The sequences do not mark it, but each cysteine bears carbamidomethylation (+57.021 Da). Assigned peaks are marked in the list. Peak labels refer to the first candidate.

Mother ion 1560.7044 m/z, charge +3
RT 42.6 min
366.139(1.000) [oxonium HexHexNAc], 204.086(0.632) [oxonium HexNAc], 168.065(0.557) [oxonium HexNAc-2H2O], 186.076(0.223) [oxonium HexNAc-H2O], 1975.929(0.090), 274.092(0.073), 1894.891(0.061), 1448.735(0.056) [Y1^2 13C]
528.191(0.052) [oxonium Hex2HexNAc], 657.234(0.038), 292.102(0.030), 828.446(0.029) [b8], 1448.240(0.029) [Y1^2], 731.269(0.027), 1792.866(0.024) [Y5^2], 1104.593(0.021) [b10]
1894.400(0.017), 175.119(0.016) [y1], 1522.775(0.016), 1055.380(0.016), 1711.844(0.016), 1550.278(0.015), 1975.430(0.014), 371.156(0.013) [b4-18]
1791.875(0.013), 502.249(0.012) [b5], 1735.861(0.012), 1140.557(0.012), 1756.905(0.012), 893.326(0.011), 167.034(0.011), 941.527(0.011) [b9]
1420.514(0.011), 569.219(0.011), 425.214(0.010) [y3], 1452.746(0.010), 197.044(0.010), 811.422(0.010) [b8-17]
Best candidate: SDSVILNVLYGPDAPTISPLNTSYR plus an N-glycan near 1988 Da; its composition is open
Confidence: 90%
Precursor neutral mass: 4679.091 Da

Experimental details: The protein sample was treated with trypsin for digestion. How were the ions fragmented? By HCD.